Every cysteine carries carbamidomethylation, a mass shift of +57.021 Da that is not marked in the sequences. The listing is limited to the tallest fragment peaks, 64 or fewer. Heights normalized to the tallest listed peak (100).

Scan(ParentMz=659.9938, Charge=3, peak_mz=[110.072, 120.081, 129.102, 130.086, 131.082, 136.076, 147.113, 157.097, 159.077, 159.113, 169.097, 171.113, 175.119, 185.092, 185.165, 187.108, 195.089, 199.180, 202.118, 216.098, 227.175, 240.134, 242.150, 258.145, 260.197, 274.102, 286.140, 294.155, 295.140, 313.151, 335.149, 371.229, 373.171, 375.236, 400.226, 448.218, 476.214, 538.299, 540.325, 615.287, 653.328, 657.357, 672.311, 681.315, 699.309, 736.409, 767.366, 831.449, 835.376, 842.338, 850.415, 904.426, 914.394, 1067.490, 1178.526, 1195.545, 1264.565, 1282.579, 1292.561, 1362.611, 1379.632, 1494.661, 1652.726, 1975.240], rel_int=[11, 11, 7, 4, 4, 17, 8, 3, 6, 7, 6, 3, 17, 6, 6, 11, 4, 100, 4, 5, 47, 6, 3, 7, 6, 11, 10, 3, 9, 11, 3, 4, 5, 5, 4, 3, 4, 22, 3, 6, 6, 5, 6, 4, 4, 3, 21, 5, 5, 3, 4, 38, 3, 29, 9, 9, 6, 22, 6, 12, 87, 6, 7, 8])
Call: LIVSADPSQYHNDYSLR - firm, 99%
Elemental formula: C87H132N24O29
Calculated monoisotopic mass: 1976.9592 Da
Error: +0.2 ppm
Backbone bonds with an ion: 13 of 16
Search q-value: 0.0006
Protein: SFRICE_007636 (LOC118263421, A0A2H1V2F7)
Residues: 23-39
Protein's organism: Spodoptera frugiperda
Measured neutral mass: 1976.960 Da
Annotation:
a2: 199.18
y11: 1379.63
b2: 227.18
y7: 904.43
y8: 1067.49
y4: 538.30
y10: 1282.58
y6: 767.37
immonium Y: 136.08
y1: 175.12
y11-NH3: 1362.61
int VS: 187.11
int SAD: 274.10
immonium H: 110.07
int PSQ: 313.15
int PSQ-H2O: 295.14
y9-NH3: 1178.53
y9: 1195.55
y14: 1652.73
int VSA: 258.15
int VS-CO: 159.11
int VSA-H2O: 240.13
int SA: 159.08
y5: 653.33
int PS: 185.09
y12: 1494.66
int VS-H2O: 169.10
y10-H2O: 1264.57
y3: 375.24
int SQ: 216.10
int VSAD: 373.17
int SA-CO: 131.08
int IVSA: 371.23
int PSQY: 476.21
y11-H2O++: 681.32
int PS-CO: 157.10

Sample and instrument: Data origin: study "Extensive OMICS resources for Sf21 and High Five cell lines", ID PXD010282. Organisms in this study: Spodoptera frugiperda and Trichoplusia ni. Sample details: strain: Sf21; material: cells; extract: tryptic peptides, high pH reversed-phase prefractionated; method: MaxQuant Andromeda peak list, HCD FTMS. Proteins were subjected to digestion with trypsin. The peak lists were processed by MaxQuant, which moves fragments of known charge to their 1+ m/z.